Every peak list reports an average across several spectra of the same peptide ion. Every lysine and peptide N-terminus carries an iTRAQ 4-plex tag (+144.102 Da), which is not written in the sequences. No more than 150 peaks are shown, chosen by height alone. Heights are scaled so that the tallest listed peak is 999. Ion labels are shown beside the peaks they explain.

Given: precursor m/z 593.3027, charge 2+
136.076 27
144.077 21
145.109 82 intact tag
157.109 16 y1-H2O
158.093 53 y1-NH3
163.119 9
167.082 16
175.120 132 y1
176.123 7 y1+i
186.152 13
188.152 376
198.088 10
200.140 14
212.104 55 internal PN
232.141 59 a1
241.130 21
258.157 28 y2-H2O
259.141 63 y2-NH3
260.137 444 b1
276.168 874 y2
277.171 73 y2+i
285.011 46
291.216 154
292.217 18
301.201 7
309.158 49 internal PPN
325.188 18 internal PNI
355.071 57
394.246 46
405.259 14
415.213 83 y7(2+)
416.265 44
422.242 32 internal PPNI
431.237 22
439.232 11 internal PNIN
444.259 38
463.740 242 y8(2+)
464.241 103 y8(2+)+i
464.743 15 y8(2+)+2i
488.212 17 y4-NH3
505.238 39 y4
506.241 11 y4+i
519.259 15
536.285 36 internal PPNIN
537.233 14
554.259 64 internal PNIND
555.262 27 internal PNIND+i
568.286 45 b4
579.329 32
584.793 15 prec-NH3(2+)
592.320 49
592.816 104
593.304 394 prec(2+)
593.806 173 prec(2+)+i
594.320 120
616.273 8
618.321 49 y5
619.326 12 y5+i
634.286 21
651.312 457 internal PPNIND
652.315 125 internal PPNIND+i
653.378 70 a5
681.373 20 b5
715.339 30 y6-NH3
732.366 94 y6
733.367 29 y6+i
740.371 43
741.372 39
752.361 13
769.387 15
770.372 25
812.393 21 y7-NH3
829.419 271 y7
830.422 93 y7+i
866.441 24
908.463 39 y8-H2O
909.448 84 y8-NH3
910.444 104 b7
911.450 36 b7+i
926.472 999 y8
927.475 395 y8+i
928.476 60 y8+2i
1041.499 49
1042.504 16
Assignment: DPPNINDTR
How sure: 0.99
Mods: only the fixed ones
Chemical formula: C46[13C]3H80N15[15N]O18
Calculated mass: 1184.5907 Da
Intensity explained: 80%
Cleavages seen: 7 of 8
Residues whose order the peaks leave open: N6-D7

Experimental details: The sample was obtained from Plasmodium falciparum. Fragmentation: HCD.